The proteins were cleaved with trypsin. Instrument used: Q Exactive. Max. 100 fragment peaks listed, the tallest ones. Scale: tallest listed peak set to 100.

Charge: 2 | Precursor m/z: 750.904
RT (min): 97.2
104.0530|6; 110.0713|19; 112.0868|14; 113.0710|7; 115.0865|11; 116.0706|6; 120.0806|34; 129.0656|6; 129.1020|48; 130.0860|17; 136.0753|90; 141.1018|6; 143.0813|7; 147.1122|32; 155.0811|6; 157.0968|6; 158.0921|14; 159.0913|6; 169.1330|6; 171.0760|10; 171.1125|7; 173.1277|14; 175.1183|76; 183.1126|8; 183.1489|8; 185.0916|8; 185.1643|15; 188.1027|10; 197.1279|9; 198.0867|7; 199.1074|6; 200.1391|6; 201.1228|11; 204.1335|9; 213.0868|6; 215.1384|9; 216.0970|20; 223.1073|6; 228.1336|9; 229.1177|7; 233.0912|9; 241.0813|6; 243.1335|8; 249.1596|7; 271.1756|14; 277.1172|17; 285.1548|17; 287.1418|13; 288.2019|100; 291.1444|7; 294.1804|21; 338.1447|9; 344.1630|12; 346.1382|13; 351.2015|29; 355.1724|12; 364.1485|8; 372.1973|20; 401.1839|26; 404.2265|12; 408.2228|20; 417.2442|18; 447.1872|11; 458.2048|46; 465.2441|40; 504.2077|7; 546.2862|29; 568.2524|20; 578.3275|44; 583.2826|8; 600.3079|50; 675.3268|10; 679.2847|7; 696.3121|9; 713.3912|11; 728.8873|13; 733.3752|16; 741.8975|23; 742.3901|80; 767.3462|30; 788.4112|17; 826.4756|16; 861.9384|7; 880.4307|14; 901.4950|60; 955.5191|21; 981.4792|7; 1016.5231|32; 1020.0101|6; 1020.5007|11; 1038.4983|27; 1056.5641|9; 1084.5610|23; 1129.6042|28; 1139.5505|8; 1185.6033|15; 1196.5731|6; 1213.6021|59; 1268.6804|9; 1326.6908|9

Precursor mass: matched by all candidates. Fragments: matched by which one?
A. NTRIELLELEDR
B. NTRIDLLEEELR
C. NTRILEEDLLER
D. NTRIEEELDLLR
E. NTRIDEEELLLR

Select B (NTRIDLLEEELR).

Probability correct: 0.99
Assigned peaks: 288.2019: y2+, 742.3901: precursor-NH3++, 175.1183: y1+, 901.4950: y7+, 1213.6021: b10+, 600.3079: b5+, 1016.5231: y8+, 546.2862: y4+, 1129.6042: y9+, 741.8975: precursor-H2O++, 1084.5610: b9+, 955.5191: b8+, 216.0970: b2+, 372.1973: b3+, 417.2442: y3+, 788.4112: y6+, 826.4756: b7+, 1185.6033: a10+, 271.1756: y2-NH3+, 112.0868: Imm-R-NH3, 158.0921: y1-NH3+, 355.1724: b3-NH3+, 713.3912: b6+, 201.1228: internal ID-CO, 675.3268: y5+, 188.1027: a2+, 1326.6908: b11+, 215.1384: internal LE-CO, 1056.5641: a9+, 1268.6804: y10-NH3+, 583.2826: b5-NH3+, 243.1335: internal LE, 229.1177: internal ID, 198.0867: b2-H2O+, 1196.5731: b10-NH3+